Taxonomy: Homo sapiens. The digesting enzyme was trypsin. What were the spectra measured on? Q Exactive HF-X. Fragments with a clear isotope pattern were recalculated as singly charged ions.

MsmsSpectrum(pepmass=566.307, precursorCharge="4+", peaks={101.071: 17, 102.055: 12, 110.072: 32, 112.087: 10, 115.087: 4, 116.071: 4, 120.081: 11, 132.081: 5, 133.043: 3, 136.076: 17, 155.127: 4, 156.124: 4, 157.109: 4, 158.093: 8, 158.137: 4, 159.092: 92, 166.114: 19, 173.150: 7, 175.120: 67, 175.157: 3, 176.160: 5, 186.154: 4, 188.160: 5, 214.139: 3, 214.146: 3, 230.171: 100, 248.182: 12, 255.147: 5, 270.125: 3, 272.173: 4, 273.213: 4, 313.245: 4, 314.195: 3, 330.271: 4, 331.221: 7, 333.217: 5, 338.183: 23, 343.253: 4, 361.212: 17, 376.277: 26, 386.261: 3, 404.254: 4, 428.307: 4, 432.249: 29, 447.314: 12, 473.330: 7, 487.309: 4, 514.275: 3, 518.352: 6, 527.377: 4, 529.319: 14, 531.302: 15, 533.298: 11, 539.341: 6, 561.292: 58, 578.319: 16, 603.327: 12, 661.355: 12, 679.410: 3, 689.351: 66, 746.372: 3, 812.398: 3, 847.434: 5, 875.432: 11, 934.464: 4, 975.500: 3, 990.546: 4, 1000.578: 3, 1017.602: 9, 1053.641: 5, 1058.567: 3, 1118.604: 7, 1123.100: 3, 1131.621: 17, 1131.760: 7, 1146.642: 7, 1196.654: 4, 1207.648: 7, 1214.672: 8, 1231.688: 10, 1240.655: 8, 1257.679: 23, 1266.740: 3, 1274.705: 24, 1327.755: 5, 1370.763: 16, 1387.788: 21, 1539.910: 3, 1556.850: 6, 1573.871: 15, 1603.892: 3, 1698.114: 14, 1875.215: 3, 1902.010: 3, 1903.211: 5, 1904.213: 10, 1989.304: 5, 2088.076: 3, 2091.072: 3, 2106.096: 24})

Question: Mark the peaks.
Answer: 175.120 y1 +R; 331.221 y2 +R; 166.114 y2++; 531.302 y4 +AE; 1017.602 y6 +K[TMT6plex]E; 1146.642 y7 +E; 1274.705 y8 +Q; 1387.788 y9 +L; 1573.871 y10 +W; 1902.010 y13 +AEQ; 361.212 b1 +[TMT6plex]-M; 432.249 b2 +A; 561.292 b3 +E; 689.351 b4 +Q; 875.432 b5 +W; 157.109 y1-H2O; 158.093 y1-NH3; 314.195 y2-NH3; 514.275 y4-NH3; 1000.578 y6-NH3; 1257.679 y8-NH3; 1370.763 y9-NH3; 1556.850 y10-NH3; 333.217 a1; 404.254 a2; 533.298 a3; 661.355 a4; 847.434 a5; 487.309 int(EK[TMT6plex]); 101.071 immonium Q; 102.055 immonium E; 112.087 immonium R-NH3; 159.092 immonium W; 230.171 tag ion

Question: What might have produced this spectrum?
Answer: [TMT6plex]-MAEQWLQEK[TMT6plex]EAERR (firm, 99%)

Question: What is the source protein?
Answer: Transcription elongation factor SPT6 (SUPT6H, Q7KZ85), residues 1677 to 1690.

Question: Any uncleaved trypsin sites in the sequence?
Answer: 2 missed: after K9 and R13.

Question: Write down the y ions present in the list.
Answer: y1, y2, y4, y6, y7, y8, y9, y10 and y13.

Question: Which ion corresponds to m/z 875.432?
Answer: The annotation at m/z 875.432 is b5, which stands for the first 5 residues (MAEQW), charge 1+.